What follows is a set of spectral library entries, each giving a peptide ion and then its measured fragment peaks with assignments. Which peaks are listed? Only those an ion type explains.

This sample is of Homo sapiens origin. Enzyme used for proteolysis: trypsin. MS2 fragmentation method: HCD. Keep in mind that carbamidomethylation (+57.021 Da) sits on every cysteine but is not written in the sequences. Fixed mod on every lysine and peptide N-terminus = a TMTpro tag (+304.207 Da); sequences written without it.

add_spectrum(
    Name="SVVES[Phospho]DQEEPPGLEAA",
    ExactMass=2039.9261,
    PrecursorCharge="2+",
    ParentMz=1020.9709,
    moz=[155.081,195.113,252.134,268.165,305.213,365.218,392.245,397.207,463.319,468.244,491.314,494.260,557.292,562.386,565.296,590.381,654.344,719.424,788.445,903.472,1031.534,1129.508,1160.573,1258.548,1289.614,1387.591],
    ab=[206,36,163,122,61,175,154,146,68,46,199,242,152,37,114,236,999,104,50,152,76,38,150,55,564,164],
    ann=["int(PG)","int(PP)","int(PPG)","int(PGL)","whole tag","int(PPGL)","b1","int(PGLE)","a2","int(PGLEA)","b2","int(PPGLE)","y6","a3","int(PPGLEA)","b3","y7","b4","b5-H3PO4","b6-H3PO4","b7-H3PO4","b7","b8-H3PO4","b8","b9-H3PO4","b9"]
)
Chance of being right: 0.99